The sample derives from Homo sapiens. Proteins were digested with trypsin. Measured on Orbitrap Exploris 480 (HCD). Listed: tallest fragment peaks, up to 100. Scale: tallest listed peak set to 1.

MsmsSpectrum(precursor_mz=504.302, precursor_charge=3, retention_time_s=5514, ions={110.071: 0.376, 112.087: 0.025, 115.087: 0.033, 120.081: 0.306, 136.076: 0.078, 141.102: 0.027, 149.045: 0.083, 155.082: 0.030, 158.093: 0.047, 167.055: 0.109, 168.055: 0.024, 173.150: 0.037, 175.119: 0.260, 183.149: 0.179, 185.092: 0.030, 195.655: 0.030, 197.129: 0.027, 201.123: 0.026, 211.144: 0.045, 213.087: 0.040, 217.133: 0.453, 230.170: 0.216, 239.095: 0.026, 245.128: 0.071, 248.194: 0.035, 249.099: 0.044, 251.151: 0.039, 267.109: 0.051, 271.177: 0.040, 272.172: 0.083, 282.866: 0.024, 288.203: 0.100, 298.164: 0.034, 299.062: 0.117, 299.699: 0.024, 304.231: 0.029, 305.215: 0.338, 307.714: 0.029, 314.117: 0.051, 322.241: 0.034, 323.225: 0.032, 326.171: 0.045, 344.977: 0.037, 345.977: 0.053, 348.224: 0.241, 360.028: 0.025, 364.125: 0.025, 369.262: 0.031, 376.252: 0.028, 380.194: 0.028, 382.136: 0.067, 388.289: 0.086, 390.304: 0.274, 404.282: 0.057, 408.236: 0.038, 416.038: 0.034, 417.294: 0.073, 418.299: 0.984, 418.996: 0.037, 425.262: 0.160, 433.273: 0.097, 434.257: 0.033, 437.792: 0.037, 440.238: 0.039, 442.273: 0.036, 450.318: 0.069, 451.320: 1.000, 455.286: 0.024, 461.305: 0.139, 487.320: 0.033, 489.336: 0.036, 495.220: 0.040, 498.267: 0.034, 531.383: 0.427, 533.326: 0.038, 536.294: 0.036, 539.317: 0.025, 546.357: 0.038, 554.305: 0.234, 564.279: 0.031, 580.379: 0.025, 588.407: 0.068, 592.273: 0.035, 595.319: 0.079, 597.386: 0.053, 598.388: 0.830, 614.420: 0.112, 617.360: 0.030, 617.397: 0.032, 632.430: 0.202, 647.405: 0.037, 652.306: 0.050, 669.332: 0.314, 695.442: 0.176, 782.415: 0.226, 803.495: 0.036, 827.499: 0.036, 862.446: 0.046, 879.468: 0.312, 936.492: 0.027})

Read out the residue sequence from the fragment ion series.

Taking the precursor at m/z 504.302 with its charge of 3+, we get a neutral mass of 1509.884 Da.

y-ion series, C-terminus onward, starting at 19.018 (water plus a proton):
y1 175.119: +156.101 = R
y2 288.203: +113.084 = L/I
y3 425.262: +137.059 = H
y4 554.305: +129.043 = E
y5 669.332: +115.027 = D
y6 782.415: +113.083 = L/I
y7 879.468: +97.053 = P
From the last y ion up to MH+: 631.42 = residues not identified by this step

b fragments, read from the N-terminus, starting with one proton (1.007):
b1 418.299: +417.292 = L/I with the terminal +304.21
b2 531.383: +113.084 = L/I
b3 632.430: +101.047 = T

The spectrum matches [+304.2071]-IITPLDEHLR, whose calculated mass is 1509.884 Da. The steps do not tell L from I, so the letters chosen there are not shown by the ladders.

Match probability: 0.99
Explained peaks:
imm. H: 110.071
imm. R-NH3: 112.087
y1-NH3: 158.093
y1: 175.119
y2-NH3: 271.177
y2: 288.203
intact tag: 305.215
int PLD: 326.171
int DEH-H2O: 364.125
int EHL: 380.194
int DEH: 382.136
a1: 390.304
y3-NH3: 408.236
b1: 418.299
y3: 425.262
y7^2+: 440.238
int LDEH: 495.220
b2: 531.383
y4-H2O: 536.294
y4: 554.305
int PLDEH: 592.273
b3-H2O: 614.420
b3: 632.430
y5-NH3: 652.306
y5: 669.332
y6: 782.415
y7-NH3: 862.446
y7: 879.468